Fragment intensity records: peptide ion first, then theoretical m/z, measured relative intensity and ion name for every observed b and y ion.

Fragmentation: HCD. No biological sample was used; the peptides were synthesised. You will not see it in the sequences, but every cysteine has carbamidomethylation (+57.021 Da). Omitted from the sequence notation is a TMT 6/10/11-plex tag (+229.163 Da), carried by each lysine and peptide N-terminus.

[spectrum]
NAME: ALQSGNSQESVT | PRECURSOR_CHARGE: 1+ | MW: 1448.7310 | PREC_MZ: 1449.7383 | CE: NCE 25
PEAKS
301.2073;9 [b1]
414.2914;15 [b2]
542.3500;39 [b3]
629.3820;23 [b4]
686.4034;11 [b5]
800.4464;26 [b6]
887.4784;23 [b7]
908.3956;4 [y9]
1015.5370;31 [b8]
1036.4541;6 [y10]
1144.5796;54 [b9]
1149.5382;9 [y11]
1231.6116;41 [b10]
1330.6801;100 [b11]

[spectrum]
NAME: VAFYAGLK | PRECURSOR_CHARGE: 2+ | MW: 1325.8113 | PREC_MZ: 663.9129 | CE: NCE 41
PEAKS
329.2386;100 [b1]
376.2757;72 [y1]
400.2757;100 [b2]
489.3598;20 [y2]
546.3813;62 [y3]
547.3442;80 [b3]
617.4184;53 [y4]
710.4075;47 [b4]
780.4817;35 [y5]
781.4446;32 [b5]
838.4661;31 [b6]
927.5501;22 [y6]
951.5501;8 [b7]
998.5872;31 [y7]

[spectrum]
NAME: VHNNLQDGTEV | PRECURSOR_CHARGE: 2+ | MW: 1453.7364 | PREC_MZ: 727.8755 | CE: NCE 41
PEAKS
118.0863;3 [y1]
329.2386;50 [b1]
404.2374;68 [b5++]
466.2975;76 [b2]
468.2667;15 [b6++]
525.7802;21 [b7++]
554.2908;9 [b8++]
580.3405;44 [b3]
694.3834;100 [b4]
807.4675;47 [b5]
935.5260;15 [b6]
1050.5530;12 [b7]

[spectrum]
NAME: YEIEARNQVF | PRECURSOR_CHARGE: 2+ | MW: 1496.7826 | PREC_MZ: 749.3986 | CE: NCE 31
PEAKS
166.0863;5 [y1]
265.1547;5 [y2]
393.2336;27 [b1]
496.2741;20 [b6++]
522.2761;49 [b2]
553.2956;18 [b7++]
617.3249;45 [b8++]
635.3602;32 [b3]
663.3573;7 [y5]
666.8591;47 [b9++]
734.3944;85 [y6]
764.4028;100 [b4]
835.4399;32 [b5]
863.4370;18 [y7]
976.5211;36 [y8]
991.5410;4 [b6]
1105.5636;37 [y9]
1233.6425;4 [b8]

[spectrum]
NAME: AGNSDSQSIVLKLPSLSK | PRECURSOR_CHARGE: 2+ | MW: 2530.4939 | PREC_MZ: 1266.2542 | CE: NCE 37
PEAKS
301.2073;16 [b1]
358.2288;5 [b2]
376.2757;40 [y1]
463.3078;21 [y2]
472.2717;8 [b3]
559.3038;4 [b4]
576.3918;7 [y3]
663.4238;5 [y4]
674.3307;44 [b5]
721.9892;3 [y9++]
760.4766;100 [y5]
829.9775;33 [b12++]
873.5607;33 [y6]
886.5195;21 [b13++]
889.4213;14 [b7]
929.5925;5 [y13++]
976.4533;27 [b8]
978.5620;6 [b15++]
1035.1040;4 [b16++]
1089.5374;26 [b9]
1116.1542;3 [y17++]
1188.6058;32 [b10]
1230.8186;17 [y7]
1301.6898;18 [b11]
1343.9026;16 [y8]
1442.9711;12 [y9]
1643.0872;4 [y11]
1658.9478;14 [b12]
1772.0319;8 [b13]